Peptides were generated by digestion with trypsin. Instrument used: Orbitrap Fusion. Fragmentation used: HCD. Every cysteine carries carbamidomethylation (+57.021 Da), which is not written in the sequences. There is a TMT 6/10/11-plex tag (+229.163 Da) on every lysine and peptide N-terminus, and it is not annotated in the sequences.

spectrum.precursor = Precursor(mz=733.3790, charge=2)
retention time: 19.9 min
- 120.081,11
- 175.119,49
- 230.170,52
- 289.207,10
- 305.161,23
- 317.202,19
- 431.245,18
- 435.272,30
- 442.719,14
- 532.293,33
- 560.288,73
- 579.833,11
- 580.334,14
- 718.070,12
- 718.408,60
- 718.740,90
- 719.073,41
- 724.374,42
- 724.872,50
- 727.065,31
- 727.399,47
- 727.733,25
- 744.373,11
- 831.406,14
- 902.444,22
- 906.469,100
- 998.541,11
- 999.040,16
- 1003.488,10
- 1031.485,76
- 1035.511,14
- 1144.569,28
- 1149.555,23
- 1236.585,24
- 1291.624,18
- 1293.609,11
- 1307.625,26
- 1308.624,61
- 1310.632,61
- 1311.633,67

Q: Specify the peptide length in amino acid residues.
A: 11 residues long.

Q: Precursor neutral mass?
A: 1464.743 Da, from (m/z − 1.00728) × 2.

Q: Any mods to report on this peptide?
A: Negative.

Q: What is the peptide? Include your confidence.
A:
1. SNEPSSAEIFR, 0.99

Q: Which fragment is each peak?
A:
F immonium: 120.081
y1: 175.119
intact tag: 230.170
a1: 289.207
y2-NH3: 305.161
b1: 317.202
b2: 431.245
y3: 435.272
a3: 532.293
b3: 560.288
prec-H2O²⁺: 724.374
prec-NH3²⁺: 724.872
b5: 744.373
b6: 831.406
b7: 902.444
y8: 906.469
a8: 1003.488
b8: 1031.485
y9: 1035.511
b9: 1144.569
y10: 1149.555

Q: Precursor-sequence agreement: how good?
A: The m/z calculates to 733.3779, so the error is +1.6 ppm.

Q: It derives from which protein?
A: DnaJ homolog subfamily B member 13 (DNAJB13, P59910), residues 36 to 46.